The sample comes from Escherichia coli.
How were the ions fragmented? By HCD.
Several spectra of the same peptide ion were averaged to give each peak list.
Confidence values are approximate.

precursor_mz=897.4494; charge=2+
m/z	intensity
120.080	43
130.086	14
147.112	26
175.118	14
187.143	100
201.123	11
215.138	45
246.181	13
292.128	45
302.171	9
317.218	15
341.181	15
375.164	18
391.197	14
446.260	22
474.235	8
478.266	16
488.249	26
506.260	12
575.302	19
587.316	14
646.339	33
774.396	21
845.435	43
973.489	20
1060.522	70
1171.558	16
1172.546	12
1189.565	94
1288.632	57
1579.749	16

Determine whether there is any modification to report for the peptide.
Nope.

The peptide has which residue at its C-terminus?
Lysine (K).

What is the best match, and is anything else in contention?
TLSGFVESQAQAEEAVK, probability 99%

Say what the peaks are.
147.112 [y1], 246.181 [y2], 317.218 [y3], 446.260 [y4], 575.302 [y5], 646.339 [y6], 774.396 [y7], 845.435 [y8], 973.489 [y9], 1060.522 [y10], 1189.565 [y11], 1288.632 [y12], 1579.749 [y15], 215.138 [b2], 302.171 [b3], 506.260 [b5], 130.086 [y1-NH3], 1171.558 [y11-H2O], 1172.546 [y11-NH3], 341.181 [b4-H2O], 488.249 [b5-H2O], 587.316 [b6-H2O], 187.143 [a2], 478.266 [a5], 201.123 [int(LS)], 292.128 [int(SGF)], 391.197 [int(SGFV)], 120.080 [Imm-F]